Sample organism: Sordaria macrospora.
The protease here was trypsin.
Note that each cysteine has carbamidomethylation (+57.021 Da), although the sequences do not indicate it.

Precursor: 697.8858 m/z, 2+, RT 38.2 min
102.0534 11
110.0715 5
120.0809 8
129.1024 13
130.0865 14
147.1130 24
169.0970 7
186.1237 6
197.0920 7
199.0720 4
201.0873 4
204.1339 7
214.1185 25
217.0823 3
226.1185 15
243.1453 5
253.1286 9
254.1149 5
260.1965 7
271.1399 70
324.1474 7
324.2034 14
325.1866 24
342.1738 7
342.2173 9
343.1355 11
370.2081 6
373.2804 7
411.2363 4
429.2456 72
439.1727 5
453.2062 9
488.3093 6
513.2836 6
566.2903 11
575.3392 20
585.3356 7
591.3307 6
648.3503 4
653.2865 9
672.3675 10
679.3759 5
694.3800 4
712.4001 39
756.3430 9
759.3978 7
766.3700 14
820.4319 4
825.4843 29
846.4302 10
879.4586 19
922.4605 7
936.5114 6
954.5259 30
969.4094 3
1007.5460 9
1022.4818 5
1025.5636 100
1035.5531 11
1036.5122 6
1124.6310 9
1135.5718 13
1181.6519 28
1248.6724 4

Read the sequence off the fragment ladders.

Precursor at m/z 697.8858 and 2+, hence neutral mass 1393.757 Da.

Stepping through the y ions from the C-terminus, beginning from water plus a proton (19.018):
y1 147.1130: +128.0952 = K
y2 260.1965: +113.0835 = L/I
y3 373.2804: +113.0839 = L/I
y4 488.3093: +115.0289 = D
y5 575.3392: +87.0299 = S
y6 712.4001: +137.0609 = H
y7 825.4843: +113.0842 = L/I
y8 954.5259: +129.0416 = E
y9 1025.5636: +71.0377 = A
y10 1124.6310: +99.0674 = V
y11 1181.6519: +57.0209 = G
From the final y ion to the full peptide (MH+): 213.11 = perhaps G + R, or N + V (order unknown)

b ions, from the N-terminus, starting at a proton (1.007):
b2 214.1185: +213.1112 = perhaps G + R, or N + V (order unknown)
b3 271.1399: +57.0214 = G
b4 370.2081: +99.0682 = V
b(n) 820.4319: +450.2238 = residues not identified by this step
b(n) 1022.4818: +202.0499 = perhaps D + S (order unknown)
b(n) 1135.5718: +113.0900 = L/I
Step from the last b ion to MH+ less water: 241.18 = perhaps K + L/I (order unknown)

Result: (213.1112 Da)GVAELHSDLLK, incomplete where a mass is shown. L is written for L/I.

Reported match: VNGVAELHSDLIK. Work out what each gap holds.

213.1112 = VN (calculated 213.111)
The whole peptide comes to 1393.757 Da, against 1393.757 measured.

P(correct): 99%
Identified fragments:
  147.1130 y1
  260.1965 y2
  373.2804 y3
  488.3093 y4
  575.3392 y5
  712.4001 y6
  825.4843 y7
  954.5259 y8
  1025.5636 y9
  513.2836 y9²⁺
  1124.6310 y10
  1181.6519 y11
  591.3307 y11²⁺
  648.3503 y12²⁺
  214.1185 b2
  271.1399 b3
  370.2081 b4
  820.4319 b8
  1022.4818 b10
  1135.5718 b11
  129.1024 y1-H2O
  130.0865 y1-NH3
  936.5114 y8-H2O
  1007.5460 y9-H2O
  197.0920 b2-NH3
  253.1286 b3-H2O
  254.1149 b3-NH3
  186.1237 a2
  243.1453 a3
  201.0873 internal AE
  453.2062 internal LHSD
  102.0534 imm E
  110.0715 imm H
Probable second peptide in the scan: WHDLGFSGSEESSSGVPQGK/3 at m/z 697.65, with y2 204.1339, b2 324.1474, y4 429.2456, b3 439.1727, y6 585.3356, y7 672.3675, b6 756.3430, y8 759.3978, y9 846.4302